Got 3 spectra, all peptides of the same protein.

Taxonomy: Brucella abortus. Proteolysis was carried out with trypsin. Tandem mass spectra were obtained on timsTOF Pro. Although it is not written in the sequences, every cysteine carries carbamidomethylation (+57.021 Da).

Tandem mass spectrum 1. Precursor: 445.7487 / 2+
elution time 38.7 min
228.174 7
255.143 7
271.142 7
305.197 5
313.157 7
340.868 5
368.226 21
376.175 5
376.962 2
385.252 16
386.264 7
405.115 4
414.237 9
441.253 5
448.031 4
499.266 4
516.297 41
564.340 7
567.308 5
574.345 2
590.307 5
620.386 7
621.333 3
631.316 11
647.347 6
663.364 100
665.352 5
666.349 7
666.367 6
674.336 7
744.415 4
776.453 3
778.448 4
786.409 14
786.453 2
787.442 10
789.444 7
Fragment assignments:
* 663.364 = y(5)
* 516.297 = y(4)
* 368.226 = y(3)-NH3
* 385.252 = y(3)
* 499.266 = y(4)-NH3
* 776.453 = y(6)
Candidate peptides: {"NLFMPLR": 0.99}

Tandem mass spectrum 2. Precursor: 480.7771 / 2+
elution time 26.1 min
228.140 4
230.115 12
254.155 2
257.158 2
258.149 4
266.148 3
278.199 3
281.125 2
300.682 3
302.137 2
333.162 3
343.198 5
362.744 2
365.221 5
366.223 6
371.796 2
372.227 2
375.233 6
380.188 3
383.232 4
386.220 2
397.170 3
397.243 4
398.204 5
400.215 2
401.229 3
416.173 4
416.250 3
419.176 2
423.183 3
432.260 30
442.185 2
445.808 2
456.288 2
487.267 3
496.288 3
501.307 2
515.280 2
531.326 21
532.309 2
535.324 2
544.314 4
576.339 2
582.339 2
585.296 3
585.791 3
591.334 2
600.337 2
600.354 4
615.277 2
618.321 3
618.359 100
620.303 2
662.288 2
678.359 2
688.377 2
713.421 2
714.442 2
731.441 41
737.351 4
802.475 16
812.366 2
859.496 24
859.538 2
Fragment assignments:
* 618.359 = y(6)
* 731.441 = y(7)
* 432.260 = y(4)
* 859.496 = y(9)
* 531.326 = y(5)
* 802.475 = y(8)
* 230.115 = b(3)
* 366.223 = y(7)^2+
* 375.233 = y(3)
* 343.198 = b(4)
* 600.354 = y(6)-H2O
* 300.682 = y(6)-H2O^2+
* 713.421 = y(7)-H2O
* 257.158 = y(5)-H2O^2+
Candidate peptides: {"TGALSVGSLR": 0.99}

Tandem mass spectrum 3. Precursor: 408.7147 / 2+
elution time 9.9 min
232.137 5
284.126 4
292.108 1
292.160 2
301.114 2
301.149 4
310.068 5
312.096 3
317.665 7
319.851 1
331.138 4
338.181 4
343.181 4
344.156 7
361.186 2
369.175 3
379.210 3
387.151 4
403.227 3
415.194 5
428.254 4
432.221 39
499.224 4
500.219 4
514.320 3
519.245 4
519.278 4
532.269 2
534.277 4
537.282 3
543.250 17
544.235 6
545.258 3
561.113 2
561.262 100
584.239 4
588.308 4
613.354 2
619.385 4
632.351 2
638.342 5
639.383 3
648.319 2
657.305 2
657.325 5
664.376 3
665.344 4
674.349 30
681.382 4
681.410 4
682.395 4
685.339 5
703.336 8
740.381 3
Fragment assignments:
* 561.262 = y(5)
* 432.221 = y(4)
* 674.349 = y(6)
* 543.250 = y(5)-H2O
* 344.156 = y(3)-NH3
* 544.235 = y(5)-NH3
* 232.137 = y(2)
* 415.194 = y(4)-NH3
* 657.325 = y(6)-NH3
* 387.151 = EAEG internal
* 361.186 = y(3)
Candidate peptides: {"AALEAEGR": 0.99}

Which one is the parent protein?
Glutamate--tRNA ligase 1 (gltX1, Q57DB3).

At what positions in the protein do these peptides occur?
AALEAEGR (133-140), TGALSVGSLR (255-264), NLFMPLR (422-428).

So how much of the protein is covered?
The sequence coverage is 25 of 457 residues, equal to 5%.